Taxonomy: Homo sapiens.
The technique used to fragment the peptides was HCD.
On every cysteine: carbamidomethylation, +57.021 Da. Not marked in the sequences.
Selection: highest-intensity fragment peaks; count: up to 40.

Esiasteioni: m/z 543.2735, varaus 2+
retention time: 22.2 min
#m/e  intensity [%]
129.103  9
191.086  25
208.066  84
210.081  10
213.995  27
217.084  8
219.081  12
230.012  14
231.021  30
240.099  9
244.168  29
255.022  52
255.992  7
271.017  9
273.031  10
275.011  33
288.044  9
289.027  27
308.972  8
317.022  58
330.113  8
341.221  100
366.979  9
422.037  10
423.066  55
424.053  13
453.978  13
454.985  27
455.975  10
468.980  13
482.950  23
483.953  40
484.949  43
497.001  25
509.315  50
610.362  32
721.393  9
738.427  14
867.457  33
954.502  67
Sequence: MSEQTPAPPK, 99%
PTMs: none | Molecular formula: C46H76N12O16S | Explained intensity: 36% | Bonds covered: 7 of 9 | Protein match: Hepatocyte nuclear factor 3-gamma (FOXA3, P55318) | Organism: Homo sapiens | Measured neutral mass: 1084.532 Da
What each peak is:
244.168 → y2 +PK
341.221 → y3 +P
509.315 → y5 +PA
610.362 → y6 +T
738.427 → y7 +Q
867.457 → y8 +E
954.502 → y9 +S
219.081 → b2 +MS
129.103 → y1-H2O
721.393 → y7-NH3
330.113 → b3-H2O
191.086 → a2